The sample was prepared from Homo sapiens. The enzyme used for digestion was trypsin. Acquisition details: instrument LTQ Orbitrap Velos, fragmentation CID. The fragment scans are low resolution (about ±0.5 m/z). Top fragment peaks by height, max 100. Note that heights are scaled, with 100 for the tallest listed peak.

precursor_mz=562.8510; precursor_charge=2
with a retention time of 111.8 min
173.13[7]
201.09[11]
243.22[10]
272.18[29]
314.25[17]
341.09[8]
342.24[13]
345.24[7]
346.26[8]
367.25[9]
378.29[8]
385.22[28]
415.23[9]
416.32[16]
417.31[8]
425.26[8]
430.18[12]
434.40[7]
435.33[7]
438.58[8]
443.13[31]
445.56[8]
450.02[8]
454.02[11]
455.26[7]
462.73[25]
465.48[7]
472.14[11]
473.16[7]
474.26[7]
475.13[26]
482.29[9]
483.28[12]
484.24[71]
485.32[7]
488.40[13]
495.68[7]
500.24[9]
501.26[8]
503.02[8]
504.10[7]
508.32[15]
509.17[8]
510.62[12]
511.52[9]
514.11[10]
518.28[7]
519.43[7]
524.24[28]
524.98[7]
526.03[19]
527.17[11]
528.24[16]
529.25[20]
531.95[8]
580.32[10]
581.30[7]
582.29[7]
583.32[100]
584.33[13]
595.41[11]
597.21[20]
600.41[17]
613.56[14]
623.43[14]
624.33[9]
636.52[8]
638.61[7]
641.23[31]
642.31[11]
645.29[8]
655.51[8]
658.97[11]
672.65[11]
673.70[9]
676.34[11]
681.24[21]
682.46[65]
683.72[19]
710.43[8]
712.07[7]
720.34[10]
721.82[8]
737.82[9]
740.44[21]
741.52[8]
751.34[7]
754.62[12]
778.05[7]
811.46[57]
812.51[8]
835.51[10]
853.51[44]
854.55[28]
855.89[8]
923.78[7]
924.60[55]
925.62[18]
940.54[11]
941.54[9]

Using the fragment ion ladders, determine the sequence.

Precursor m/z 562.8510, charge 2+, neutral mass 1123.687 Da.

y series, C-terminal end first, starting from the mass of water plus a proton (19.018):
y2 272.18: +253.16 = a gap, perhaps P + R
y3 385.22: +113.04 = L/I
y4 484.24: +99.02 = V
y5 583.32: +99.08 = V
y6 682.46: +99.14 = V
y7 811.46: +129.00 = E
y8 924.60: +113.14 = L/I
From the end of the y ladder to the whole peptide (MH+): 200.09 = a gap, perhaps A + E, or L/I + S, or T + V

b ladder from the N-terminus, baseline proton = 1.007:
b2 201.09: +200.08 = a gap, perhaps A + E, or L/I + S, or T + V
b3 314.25: +113.16 = L/I
b4 443.13: +128.88 = E
b6 641.23: +198.10 = a gap, perhaps P + T, or V + V
b7 740.44: +99.21 = V
b8 853.51: +113.07 = L/I
b9 940.54: +87.03 = S
Gap between the last b ion and the whole peptide (MH+, less water): 166.14 = a gap (residues unknown)

Together the steps give {200.08}LEVVVLS{166.14}, with each open stretch written as its mass. Mass does not tell L from I, so L stands for either.

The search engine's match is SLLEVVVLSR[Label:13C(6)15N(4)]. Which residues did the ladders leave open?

200.08 Da is SL, whose residues add up to 200.116.
166.14 Da is R[Label:13C(6)15N(4)], whose residues add up to 166.109.
Calculated mass 1123.684 Da; observed 1123.687 Da.

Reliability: almost certain, 99%
Identified fragments: 173.13 (a2) | 201.09 (b2) | 272.18 (y2) | 314.25 (b3) | 367.25 (y3-H2O) | 385.22 (y3) | 415.23 (a4) | 425.26 (b4-H2O) | 443.13 (b4) | 462.73 (y8^2) | 484.24 (y4) | 485.32 (y4 M+1) | 524.24 (b5-H2O) | 583.32 (y5) | 584.33 (y5 M+1) | 623.43 (b6-H2O) | 641.23 (b6) | 642.31 (b6 M+1) | 682.46 (y6) | 740.44 (b7) | 741.52 (b7 M+1) | 811.46 (y7) | 812.51 (y7 M+1) | 835.51 (b8-H2O) | 853.51 (b8) | 854.55 (b8 M+1) | 924.60 (y8) | 925.62 (y8 M+1) | 940.54 (b9)